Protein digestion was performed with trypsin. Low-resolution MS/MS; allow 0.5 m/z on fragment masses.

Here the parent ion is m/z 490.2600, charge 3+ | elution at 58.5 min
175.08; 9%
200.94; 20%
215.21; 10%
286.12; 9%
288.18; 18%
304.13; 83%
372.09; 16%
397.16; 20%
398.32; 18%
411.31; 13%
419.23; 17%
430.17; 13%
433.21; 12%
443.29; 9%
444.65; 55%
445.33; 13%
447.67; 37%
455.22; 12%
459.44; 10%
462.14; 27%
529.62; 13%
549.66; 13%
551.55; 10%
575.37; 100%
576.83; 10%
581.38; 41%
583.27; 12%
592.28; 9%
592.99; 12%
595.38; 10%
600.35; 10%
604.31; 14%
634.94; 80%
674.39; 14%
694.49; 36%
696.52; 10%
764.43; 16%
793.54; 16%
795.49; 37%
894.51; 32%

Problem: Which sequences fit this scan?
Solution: AEPLGIDVVVGDER (prob. 99%)

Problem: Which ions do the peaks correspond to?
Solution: y1 = 175.08, y5++ = 288.18, y2 = 304.13, b4 = 411.31, y3 = 419.23, y8++ = 444.65, b9++ = 447.67, y5 = 575.37, b6 = 581.38, b12++ = 583.27, y12++ = 634.94, y6 = 674.39, b7 = 696.52, b8 = 795.49, b9 = 894.51